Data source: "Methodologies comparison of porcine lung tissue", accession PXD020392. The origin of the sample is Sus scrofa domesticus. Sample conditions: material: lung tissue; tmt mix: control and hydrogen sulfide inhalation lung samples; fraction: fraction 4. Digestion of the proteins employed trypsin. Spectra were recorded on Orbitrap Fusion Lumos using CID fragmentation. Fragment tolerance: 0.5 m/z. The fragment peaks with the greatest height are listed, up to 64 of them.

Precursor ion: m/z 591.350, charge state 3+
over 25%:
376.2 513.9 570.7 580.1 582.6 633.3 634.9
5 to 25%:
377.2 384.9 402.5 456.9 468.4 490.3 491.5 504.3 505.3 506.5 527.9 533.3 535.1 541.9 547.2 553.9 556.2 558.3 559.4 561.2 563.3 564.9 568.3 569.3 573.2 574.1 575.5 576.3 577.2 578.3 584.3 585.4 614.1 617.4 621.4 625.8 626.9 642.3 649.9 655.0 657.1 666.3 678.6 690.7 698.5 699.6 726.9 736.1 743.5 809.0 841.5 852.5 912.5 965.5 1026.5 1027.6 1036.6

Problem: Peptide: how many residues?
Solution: 11 amino acid residues.

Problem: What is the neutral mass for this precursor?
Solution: Mass (neutral) 1771.028 Da, computed as (m/z − 1.00728) × 3.

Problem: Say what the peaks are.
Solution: {"y1+": 376.2, "y2+": 504.3, "y3+": 633.3, "b5+": 841.5, "b6+": 912.5, "b6++": 456.9, "b7+": 1026.5, "b7++": 513.9, "b8++": 570.7, "b9++": 634.9, "y7-NH3+": 1027.6, "p-H2O+++": 585.4, "y1+ iso1": 377.2, "y2+ iso1": 505.3}

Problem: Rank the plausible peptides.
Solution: (tmt)-LQQELANIEQK(tmt)
How sure: 0.99
Other candidates: -

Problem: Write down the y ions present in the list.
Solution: y1, y2 and y3.

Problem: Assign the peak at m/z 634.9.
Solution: m/z 634.9 is assigned as b9++, that is, the first 9 residues (LQQELANIE), charge 2+.